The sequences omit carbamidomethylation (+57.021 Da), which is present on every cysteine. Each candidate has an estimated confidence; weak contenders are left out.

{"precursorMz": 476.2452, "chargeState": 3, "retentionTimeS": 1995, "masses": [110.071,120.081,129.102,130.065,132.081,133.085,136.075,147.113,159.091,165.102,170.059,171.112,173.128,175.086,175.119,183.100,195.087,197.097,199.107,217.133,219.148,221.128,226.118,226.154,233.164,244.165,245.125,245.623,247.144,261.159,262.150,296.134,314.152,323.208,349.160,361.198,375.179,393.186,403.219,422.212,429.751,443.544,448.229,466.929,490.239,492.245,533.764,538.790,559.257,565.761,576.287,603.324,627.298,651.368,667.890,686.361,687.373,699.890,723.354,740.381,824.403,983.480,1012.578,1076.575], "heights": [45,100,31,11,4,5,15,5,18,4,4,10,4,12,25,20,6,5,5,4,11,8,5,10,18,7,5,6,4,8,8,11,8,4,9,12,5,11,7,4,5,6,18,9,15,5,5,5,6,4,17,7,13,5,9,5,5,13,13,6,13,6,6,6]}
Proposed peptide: HGTPPLTFQWSR
Confidence: 99%
PTMs: none
Formula: C66H95N19O17
Calculated mass: 1425.7153 Da
Taxon: Homo sapiens
Measured neutral mass: 1425.714 Da
Order not fixed by the main ion series: H1-G2
Fragment ions: imm(H) at 110.071, imm(F) at 120.081, imm(W) at 159.091, internal TP-CO at 171.112, y1+ at 175.119, b2+ at 195.087, b4++ at 197.097, internal TP at 199.107, y2-NH3+ at 245.125, b5++ at 245.623, y2+ at 262.150, b3+ at 296.134, b4-H2O+ at 375.179, b4+ at 393.186, y3+ at 448.229, b5+ at 490.239, y4-NH3+ at 559.257, y4+ at 576.287, b6+ at 603.324, b7-H2O+ at 686.361, y5+ at 723.354, y6+ at 824.403

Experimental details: The sample was obtained from Homo sapiens. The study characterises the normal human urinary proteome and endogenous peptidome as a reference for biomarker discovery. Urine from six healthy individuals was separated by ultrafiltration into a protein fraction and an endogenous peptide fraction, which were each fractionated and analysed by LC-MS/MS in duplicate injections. Sample details: material: urine; clinical group: healthy; extract: protein fraction (ultrafiltration retentate, digested); fraction: fraction 7-9; method: LC-MS/MS, Q Exactive. Fragmentation technique: HCD.